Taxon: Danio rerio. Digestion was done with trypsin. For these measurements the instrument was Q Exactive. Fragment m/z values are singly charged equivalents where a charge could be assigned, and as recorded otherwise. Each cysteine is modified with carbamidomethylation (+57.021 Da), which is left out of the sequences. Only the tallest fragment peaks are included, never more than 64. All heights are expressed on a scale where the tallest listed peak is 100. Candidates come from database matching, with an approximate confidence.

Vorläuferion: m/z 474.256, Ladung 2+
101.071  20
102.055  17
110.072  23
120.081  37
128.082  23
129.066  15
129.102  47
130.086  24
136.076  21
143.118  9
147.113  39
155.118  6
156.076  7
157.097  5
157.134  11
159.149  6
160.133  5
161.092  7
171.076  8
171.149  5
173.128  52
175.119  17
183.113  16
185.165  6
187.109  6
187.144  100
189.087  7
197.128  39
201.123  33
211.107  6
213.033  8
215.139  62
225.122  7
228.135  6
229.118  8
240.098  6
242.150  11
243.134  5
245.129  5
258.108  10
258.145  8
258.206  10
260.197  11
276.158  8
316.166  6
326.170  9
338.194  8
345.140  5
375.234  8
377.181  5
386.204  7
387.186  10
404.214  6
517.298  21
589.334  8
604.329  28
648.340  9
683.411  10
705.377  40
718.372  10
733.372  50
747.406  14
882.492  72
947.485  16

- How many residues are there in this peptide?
  Length: 8 residues.

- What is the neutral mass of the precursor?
  946.497 Da, the result of (m/z minus 1.00728) times 2.

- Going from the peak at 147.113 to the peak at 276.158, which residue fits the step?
  Peak-to-peak difference 129.045; matches glutamate (E), residue mass 129.043.

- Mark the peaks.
  a(2)	215.14
y(1)-H2O	129.10
y(6)	705.38
y(1)	147.11
y(5)	604.33
y(1)-NH3	130.09
y(4)	517.30
Q immonium	101.07
a(1)	102.06
y(3)-NH3	387.19
b(3)-H2O	326.17
y(2)-H2O	258.15
y(2)	276.16
y(3)-H2O	386.20
b(2)-H2O	225.12
y(3)	404.21
b(2)	243.13

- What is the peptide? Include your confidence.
  EITSLQEK [good, 90%] or TLSEQEIK [speculative, 5%]
More than one peptide fits the precursor and some of the fragments.